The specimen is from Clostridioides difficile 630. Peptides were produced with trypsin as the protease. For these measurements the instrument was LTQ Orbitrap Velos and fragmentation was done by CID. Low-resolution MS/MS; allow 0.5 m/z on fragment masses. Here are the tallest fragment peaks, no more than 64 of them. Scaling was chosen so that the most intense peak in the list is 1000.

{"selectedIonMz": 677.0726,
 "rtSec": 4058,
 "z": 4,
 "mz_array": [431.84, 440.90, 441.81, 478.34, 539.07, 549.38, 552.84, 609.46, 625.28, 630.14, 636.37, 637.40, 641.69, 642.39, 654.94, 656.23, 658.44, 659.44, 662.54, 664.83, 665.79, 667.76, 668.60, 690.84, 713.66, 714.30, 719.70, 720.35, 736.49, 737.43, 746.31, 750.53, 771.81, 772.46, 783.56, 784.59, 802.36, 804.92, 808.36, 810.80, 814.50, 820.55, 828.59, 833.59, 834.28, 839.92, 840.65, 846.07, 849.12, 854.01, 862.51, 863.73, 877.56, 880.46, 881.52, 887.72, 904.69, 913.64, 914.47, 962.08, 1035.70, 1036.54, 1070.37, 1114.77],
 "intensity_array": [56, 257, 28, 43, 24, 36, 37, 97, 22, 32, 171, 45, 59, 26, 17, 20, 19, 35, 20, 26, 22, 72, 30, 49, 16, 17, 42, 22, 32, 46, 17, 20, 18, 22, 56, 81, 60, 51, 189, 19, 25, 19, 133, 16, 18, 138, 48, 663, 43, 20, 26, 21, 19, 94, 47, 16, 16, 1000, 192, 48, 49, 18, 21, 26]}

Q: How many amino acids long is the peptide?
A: Its length is 25 residues.

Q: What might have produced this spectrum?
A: GILADGEEAERHSSDEEPFSALAFK (almost certain)

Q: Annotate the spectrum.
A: y8^2 (440.90), y4 (478.34), y5 (549.38), b17^3 (609.46), y6 (636.37), y6 isotope (637.40), b7 (656.23), b15^2 or y21^3 (784.59), y22^3 (808.36), b16-H2O^2 or y23-H2O^3 (839.92), y23^3 (846.07), b16^2 (849.12), y8-H2O (862.51), y8 (880.46), y8 isotope (881.52), b17^2 (913.64), b18^2 (962.08), b19^2 (1035.70)